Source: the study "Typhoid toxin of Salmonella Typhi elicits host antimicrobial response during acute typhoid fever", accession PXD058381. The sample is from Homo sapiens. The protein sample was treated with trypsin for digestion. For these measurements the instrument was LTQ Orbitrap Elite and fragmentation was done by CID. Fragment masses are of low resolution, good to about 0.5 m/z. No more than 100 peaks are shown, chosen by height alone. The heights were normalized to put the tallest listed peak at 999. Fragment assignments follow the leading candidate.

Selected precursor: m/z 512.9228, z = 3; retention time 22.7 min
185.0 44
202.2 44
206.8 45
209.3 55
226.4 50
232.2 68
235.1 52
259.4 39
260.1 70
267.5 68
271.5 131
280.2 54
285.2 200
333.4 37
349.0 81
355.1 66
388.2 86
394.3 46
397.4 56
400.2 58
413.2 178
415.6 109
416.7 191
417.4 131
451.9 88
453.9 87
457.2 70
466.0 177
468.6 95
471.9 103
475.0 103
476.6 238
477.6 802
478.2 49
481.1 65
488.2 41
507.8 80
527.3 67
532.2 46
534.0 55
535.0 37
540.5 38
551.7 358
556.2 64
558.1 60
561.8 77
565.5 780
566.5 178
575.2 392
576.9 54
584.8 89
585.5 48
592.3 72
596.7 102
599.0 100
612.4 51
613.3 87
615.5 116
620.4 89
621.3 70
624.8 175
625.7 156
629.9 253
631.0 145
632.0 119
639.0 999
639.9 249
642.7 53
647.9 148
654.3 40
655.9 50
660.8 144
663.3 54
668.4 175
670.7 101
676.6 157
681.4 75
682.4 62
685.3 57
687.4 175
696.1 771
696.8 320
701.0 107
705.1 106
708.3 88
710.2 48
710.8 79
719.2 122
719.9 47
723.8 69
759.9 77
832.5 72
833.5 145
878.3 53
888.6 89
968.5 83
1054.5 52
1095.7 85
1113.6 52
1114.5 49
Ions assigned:
639.0	b10^2+
565.5	b9^2+
696.1	b11^2+
629.9	b10-18^2+
285.2	b4^2+
415.6	b6^2+
599.0	y10^2+
451.9	y11^3+
708.3	y6
968.5	y8
185.0	b1
Top hit: [Formyl]-RRVEPYGENFNK
Probability correct: 70%
Next best: nothing close
Measured neutral mass: 1535.747 Da